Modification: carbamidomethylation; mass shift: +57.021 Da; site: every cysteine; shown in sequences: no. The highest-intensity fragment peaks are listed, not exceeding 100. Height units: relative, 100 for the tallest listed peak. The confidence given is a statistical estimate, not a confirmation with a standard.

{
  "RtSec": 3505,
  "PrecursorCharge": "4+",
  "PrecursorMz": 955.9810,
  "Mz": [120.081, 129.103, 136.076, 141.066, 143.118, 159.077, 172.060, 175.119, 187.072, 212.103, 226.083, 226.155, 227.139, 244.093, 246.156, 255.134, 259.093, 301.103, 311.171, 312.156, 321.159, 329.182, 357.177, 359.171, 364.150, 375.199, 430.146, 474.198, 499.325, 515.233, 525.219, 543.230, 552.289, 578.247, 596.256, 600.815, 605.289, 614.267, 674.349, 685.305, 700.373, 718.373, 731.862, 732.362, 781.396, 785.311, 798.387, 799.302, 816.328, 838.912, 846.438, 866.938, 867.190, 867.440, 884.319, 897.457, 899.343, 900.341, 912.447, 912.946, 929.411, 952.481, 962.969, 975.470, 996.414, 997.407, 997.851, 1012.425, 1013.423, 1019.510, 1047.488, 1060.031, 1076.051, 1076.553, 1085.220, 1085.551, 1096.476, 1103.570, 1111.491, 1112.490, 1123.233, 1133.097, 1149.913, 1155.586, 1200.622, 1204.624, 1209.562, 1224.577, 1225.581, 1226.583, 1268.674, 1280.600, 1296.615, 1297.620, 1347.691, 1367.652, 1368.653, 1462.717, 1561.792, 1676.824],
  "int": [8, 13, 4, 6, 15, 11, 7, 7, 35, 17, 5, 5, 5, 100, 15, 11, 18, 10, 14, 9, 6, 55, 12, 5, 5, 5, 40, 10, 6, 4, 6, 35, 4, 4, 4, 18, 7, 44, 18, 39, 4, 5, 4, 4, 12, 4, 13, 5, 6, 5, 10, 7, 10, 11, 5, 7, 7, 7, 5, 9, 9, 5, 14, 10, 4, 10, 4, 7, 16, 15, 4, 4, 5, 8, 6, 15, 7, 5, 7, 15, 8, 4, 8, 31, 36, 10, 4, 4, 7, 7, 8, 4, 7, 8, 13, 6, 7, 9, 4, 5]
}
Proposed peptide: GEGLPNFDNNNIKGSLIITFDVDFPKEQLTEEAR
Match probability: 0.99
Modified residues: none
Calculated monoisotopic mass: 3819.8955 Da
Precursor mass error: -0.2 ppm
Intensity explained: 54%
Bonds covered: 25 of 33
Protein match: DnaJ homolog subfamily B member 11 (DNAJB11, Q9UBS4)
Position in protein: 303-336
Organism: Homo sapiens
Ion assignments: 120.081 = Imm-F; 159.077 = a2; 175.119 = y1; 187.072 = b2; 212.103 = internal PN; 226.083 = b3-H2O; 226.155 = internal PK; 244.093 = b3; 246.156 = y2; 259.093 = internal EE; 329.182 = a4; 357.177 = b4; 359.171 = internal PNF; 364.150 = internal TFD; 375.199 = y3; 474.198 = internal PNFD; 552.289 = y9++; 600.815 = y10++; 605.289 = y5; 674.349 = y11++; 718.373 = y6; 731.862 = y12++; 732.362 = y12++ 13C; 781.396 = y13++; 838.912 = y14++; 846.438 = y7; 912.447 = y15++; 912.946 = y15++ 13C; 962.969 = y16++; 975.470 = y8; 997.851 = y26+++; 1019.510 = y17++; 1076.051 = y18++; 1076.553 = y18++ 13C; 1085.220 = y28+++; 1085.551 = y9-H2O; 1103.570 = y9; 1123.233 = y29+++; 1155.586 = y30+++; 1200.622 = y10; 1204.624 = y21++; 1268.674 = y22++; 1347.691 = y11; 1462.717 = y12; 1561.792 = y13; 1676.824 = y14

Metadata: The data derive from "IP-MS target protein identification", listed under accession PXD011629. Sample details: material: SDS-PAGE gel band of immunoprecipitate; treatment: immunoprecipitation with monoclonal antibody; extract: antibody pull-down, in-gel digest. The peptides come from proteins digested with trypsin. Fragmented using HCD.